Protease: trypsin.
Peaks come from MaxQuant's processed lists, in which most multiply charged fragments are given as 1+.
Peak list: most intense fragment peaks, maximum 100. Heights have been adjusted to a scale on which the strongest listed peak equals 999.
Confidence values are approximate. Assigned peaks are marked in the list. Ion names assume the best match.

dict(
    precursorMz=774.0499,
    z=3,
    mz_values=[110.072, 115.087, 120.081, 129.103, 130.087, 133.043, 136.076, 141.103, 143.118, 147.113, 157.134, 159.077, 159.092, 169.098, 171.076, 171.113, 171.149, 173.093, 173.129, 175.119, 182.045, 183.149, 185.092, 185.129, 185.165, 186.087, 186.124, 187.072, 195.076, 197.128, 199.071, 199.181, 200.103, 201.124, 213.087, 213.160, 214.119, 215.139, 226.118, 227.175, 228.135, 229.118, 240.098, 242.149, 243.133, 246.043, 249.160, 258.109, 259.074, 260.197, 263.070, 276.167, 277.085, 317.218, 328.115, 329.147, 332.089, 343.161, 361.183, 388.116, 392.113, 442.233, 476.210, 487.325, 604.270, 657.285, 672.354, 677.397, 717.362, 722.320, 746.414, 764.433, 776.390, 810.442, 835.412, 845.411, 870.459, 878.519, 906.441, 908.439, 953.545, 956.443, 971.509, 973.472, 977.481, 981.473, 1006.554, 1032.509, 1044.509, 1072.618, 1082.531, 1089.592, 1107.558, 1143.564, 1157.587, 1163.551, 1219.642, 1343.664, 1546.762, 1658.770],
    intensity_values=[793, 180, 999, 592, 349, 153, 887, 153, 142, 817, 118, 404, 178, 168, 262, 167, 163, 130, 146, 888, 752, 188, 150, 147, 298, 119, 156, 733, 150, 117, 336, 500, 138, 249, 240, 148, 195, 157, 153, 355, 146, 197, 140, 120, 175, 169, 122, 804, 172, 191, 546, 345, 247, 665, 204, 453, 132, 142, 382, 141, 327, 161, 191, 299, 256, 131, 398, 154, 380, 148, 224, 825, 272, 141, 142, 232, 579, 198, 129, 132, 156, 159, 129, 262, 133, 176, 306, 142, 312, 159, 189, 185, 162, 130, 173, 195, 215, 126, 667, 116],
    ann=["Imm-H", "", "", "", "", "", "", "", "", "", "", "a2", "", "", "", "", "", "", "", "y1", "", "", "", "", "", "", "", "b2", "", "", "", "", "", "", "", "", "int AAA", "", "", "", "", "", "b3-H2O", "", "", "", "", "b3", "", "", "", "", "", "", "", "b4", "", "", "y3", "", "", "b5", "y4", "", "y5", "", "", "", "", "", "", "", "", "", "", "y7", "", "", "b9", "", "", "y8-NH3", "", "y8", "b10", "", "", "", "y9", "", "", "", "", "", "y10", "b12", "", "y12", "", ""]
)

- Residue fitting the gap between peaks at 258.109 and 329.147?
  Delta = 71.038; match: alanine (A) (residue mass 71.037).

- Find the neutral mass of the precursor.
  From (m/z − 1.00728) × 3 we get 2319.128 Da.

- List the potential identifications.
  DAAALAQQHAADLAQQLQDAN(+0.98)R (98%)

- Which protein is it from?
  Ribosome-binding protein 1 isoform X1 (LOC118275350, A0A9R0DQW3, Spodoptera frugiperda), residues 516 to 537 (other genes whose proteins hold it: 1).